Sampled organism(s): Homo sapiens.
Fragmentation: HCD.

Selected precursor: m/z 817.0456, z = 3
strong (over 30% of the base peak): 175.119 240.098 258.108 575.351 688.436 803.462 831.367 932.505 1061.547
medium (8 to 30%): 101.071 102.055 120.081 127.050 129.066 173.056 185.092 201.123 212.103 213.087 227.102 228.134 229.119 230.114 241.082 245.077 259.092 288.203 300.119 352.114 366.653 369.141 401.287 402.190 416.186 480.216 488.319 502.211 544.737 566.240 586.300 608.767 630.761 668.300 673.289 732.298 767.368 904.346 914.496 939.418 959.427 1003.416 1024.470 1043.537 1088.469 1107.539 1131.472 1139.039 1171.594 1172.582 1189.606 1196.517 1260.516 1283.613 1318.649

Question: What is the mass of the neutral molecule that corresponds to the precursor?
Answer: 2448.115 Da, obtained as 3 × (m/z − 1.00728).

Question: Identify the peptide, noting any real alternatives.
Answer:
#1 GDPSDRM(+15.99)EVQEQEEDISSLIR | 99%

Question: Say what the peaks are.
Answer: 101.071 Imm-Q | 102.055 Imm-E | 173.056 b2 | 175.119 y1 | 185.092 internal PS | 201.123 internal IS | 213.087 internal DP | 228.134 internal VQ | 229.119 internal EV | 230.114 internal QE-CO | 240.098 internal QE-H2O | 241.082 internal EE-H2O | 245.077 internal ED | 258.108 internal QE | 259.092 internal EE | 288.203 y2 | 300.119 internal DPS | 401.287 y3 | 488.319 y4 | 502.211 b9(2+) | 566.240 b10(2+) | 575.351 y5 | 586.300 y10-H2O(2+) | 630.761 b11(2+) | 688.436 y6 | 732.298 internal PSDRM(+15.99)E | 803.462 y7 | 904.346 b8 | 914.496 y8-H2O | 932.505 y8 | 939.418 b9-CH4SO | 1003.416 b9 | 1043.537 y9-H2O | 1061.547 y9 | 1131.472 b10 | 1139.039 y19(2+) | 1171.594 y10-H2O | 1172.582 y10-NH3 | 1189.606 y10 | 1196.517 b11-CH4SO | 1260.516 b11 | 1318.649 y11

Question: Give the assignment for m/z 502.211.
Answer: At m/z 502.211: b9(2+), corresponding to the first 9 residues (GDPSDRMEV), charge 2+.

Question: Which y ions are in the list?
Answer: y1, y2, y3, y4, y5, y6, y7, y8, y9, y10, y11 and y19.